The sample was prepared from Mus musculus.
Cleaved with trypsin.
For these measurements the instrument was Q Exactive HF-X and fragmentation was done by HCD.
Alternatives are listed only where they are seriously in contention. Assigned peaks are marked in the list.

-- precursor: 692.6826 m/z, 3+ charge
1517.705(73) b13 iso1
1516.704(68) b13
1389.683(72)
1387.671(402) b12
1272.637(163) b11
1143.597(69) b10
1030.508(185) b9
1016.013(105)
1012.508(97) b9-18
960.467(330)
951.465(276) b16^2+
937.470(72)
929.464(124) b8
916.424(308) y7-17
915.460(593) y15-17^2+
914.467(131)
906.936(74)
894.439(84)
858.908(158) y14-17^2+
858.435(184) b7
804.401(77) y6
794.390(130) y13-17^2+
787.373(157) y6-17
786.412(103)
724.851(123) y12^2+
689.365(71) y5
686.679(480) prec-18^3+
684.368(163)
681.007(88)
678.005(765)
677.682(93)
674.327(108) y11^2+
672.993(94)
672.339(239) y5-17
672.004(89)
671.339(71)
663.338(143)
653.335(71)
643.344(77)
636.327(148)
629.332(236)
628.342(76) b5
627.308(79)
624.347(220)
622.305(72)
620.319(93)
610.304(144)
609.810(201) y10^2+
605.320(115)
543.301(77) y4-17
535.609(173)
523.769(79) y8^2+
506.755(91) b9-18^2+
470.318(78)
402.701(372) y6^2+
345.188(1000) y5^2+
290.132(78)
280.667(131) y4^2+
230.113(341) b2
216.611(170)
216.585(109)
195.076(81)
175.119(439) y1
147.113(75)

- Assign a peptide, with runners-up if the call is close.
  #1 TQLERTEATLEDEQTRR | 99%

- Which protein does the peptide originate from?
  Ribosome-binding protein 1 (Rrbp1, Q6ZPS0), residues 686 to 702.